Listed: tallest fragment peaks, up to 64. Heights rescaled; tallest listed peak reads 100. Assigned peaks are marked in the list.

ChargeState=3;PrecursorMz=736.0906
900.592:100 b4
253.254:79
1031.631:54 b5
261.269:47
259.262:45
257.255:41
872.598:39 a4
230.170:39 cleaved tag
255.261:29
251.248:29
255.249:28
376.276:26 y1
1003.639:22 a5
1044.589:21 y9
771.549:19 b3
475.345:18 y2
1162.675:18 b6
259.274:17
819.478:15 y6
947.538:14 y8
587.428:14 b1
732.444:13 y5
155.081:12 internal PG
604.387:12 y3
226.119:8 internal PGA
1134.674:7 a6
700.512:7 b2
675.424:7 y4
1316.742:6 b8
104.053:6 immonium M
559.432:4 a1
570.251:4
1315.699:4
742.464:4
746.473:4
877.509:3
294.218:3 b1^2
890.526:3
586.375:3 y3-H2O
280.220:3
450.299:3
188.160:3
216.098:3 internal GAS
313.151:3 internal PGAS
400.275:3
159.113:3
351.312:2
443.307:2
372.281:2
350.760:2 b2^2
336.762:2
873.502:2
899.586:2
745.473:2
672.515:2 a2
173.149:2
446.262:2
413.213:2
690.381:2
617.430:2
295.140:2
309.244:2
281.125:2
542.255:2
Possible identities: {"[+229.1629]-K[+229.1629]IAEMMPGASGAEVK[+229.1629]": "very strong, 99%"}
PTMs: a TMT 6/10/11-plex tag on the N-terminus, a TMT 6/10/11-plex tag on K1 and a TMT 6/10/11-plex tag on K15
Elemental formula: C88[13C]12H171N20[15N]3O27S2
Theoretical neutral mass: 2205.2470 Da
Mass error: +1.4 ppm
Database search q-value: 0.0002
Protein match: 26S proteasome regulatory subunit T6 (MGAL_10B030095, A0A8B6DB02)
Residues: 41-55
Measured neutral mass: 2205.250 Da

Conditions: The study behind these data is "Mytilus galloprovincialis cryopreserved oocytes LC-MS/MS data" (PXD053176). Sample origin: Mytilus galloprovincialis. Experimental condition: material: oocytes; multiplexed conditions: seawater control, DMSO 1.5 M, ethylene glycol 1.5 M, each cryoprotectant with flash freezing or monitored slow freezing; fraction: 6. Proteins were subjected to digestion with trypsin. Instrument of acquisition: LTQ Orbitrap Elite.